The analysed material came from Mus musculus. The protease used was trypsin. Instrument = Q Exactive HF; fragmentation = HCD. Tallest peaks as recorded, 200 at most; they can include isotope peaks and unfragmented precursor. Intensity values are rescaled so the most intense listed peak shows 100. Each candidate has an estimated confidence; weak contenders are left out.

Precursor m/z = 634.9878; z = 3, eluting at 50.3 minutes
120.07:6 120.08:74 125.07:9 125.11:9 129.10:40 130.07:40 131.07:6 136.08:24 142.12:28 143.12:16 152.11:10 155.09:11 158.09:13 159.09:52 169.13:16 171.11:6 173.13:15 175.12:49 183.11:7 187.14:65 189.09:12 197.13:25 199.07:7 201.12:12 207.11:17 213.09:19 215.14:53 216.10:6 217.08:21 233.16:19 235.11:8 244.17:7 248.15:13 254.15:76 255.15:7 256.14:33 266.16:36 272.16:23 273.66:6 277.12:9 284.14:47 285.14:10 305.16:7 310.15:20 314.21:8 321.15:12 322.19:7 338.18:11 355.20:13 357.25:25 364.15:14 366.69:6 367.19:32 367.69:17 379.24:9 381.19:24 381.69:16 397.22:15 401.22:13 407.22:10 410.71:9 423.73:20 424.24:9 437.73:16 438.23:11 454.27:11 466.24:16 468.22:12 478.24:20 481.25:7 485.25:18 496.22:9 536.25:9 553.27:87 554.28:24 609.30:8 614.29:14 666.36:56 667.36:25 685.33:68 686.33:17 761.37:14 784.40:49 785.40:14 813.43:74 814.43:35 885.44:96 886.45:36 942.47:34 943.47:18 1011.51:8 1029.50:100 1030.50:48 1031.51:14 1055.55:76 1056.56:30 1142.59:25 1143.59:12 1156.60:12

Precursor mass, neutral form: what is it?
1901.942 Da = 3 × (m/z − 1.00728).

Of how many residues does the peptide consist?
15 amino acid residues.

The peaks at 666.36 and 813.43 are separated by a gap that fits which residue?
The residue mass of phenylalanine (F) is 147.07, which matches the gap of 147.07.

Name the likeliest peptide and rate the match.
1. HKPDPWLSEFLSQYR	0.99

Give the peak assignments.
F immonium 120.08, b2-NH3²⁺ 125.07, Y immonium 136.08, y1-NH3 158.09, W immonium 159.09, y1 175.12, b2-H2O 248.15, b2 266.16, y2-NH3 321.15, y2 338.18, internal-SEF 364.15, b6²⁺ 381.19, b6²⁺ isotope 381.69, internal-PWL 397.22, y6²⁺ 407.22, b7²⁺ 437.73, internal-KPDP 438.23, y3 466.24, b4 478.24, b8²⁺ 481.25, internal-PDPW 496.22, y4-NH3 536.25, y4 553.27, y4 isotope 554.28, internal-PDPWL 609.30, y5 666.36, y5 isotope 667.36, b6 761.37, y6 813.43, y6 isotope 814.43, y7 942.47, y7 isotope 943.47, y8 1029.50, y8 isotope 1030.50, y8 2nd isotope 1031.51, y9 1142.59, y9 isotope 1143.59